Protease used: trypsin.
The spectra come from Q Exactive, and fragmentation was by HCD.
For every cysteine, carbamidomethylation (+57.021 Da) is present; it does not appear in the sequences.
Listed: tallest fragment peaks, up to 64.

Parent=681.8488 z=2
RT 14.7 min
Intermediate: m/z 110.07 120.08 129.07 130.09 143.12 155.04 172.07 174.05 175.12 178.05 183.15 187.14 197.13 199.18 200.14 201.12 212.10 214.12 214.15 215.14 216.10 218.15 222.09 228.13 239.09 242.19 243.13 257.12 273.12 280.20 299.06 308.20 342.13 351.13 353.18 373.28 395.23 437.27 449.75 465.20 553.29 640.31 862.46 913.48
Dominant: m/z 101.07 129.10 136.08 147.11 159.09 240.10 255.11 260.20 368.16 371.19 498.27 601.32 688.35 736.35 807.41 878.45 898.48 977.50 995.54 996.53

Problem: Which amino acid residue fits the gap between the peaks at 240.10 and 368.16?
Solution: A gap of 128.06 fits glutamine (Q), residue mass 128.06.

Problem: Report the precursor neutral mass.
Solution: 1361.683 Da, found by subtracting 1.00728 from the m/z and multiplying the difference by 2.

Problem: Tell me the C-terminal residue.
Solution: Lysine, K.

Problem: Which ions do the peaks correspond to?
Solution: 147.11 y1 +K, 260.20 y2 +L, 601.32 y5 +PED, 688.35 y6 +S, 898.48 y8 +PL, 449.75 y8^2, 995.54 y9 +P, 498.27 y9^2, 240.10 b2 +(-17.03)-QQ, 368.16 b3 +Q, 465.20 b4 +P, 129.10 y1-H2O, 130.09 y1-NH3, 242.19 y2-H2O, 553.29 y10-H2O^2, 222.09 b2-H2O, 351.13 b3-NH3, 212.10 a2, 201.12 int. LS, 257.12 int. QQ, 308.20 int. PPL, 342.13 int. PED, 395.23 int. PPLS, 101.07 immonium Q

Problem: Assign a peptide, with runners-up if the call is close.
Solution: (-17.03)-QQQPPLSPEDLK
ID confidence: high, 99%

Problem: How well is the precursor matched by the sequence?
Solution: Theory gives m/z 681.8486; the error is then +0.3 ppm.